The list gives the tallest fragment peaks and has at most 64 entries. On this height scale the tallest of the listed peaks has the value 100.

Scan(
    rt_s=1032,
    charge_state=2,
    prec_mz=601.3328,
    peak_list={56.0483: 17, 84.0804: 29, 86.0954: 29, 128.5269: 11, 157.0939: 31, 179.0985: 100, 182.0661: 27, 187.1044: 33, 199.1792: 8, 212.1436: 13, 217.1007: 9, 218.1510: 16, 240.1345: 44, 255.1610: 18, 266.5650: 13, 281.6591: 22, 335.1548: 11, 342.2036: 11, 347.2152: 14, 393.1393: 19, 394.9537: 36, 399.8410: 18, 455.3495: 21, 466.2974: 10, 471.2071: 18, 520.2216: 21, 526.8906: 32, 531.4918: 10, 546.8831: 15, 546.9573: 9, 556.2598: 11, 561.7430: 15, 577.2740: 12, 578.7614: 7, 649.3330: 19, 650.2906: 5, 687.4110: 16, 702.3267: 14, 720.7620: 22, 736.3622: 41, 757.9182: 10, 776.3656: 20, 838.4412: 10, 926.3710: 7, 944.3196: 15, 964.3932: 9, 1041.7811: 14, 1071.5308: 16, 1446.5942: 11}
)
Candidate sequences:
  [-17.0265]-QKLISQMTAAK	0.90
Modified residues: cyclisation to pyroglutamate on the N-terminus; Molecular formula: C52H92N14O16S; Calculated monoisotopic mass: 1200.6536 Da; Precursor mass error: -2.2 ppm; Share of listed intensity explained: 20%; Bonds covered: 4 of 10; Stretches of unproven order: Q1-K2, Q6-A9, A10-K11
Fragment matches: 240.1345: b2, 736.3622: y7, 84.0804: Imm-K-NH3, 86.0954: Imm-L/I, 649.3330: y6, 218.1510: y2, 466.2974: b4

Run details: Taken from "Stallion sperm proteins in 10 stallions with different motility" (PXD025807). The sample under study is from Equus caballus. Proteolytic enzyme: trypsin. Precursors were fragmented using CID.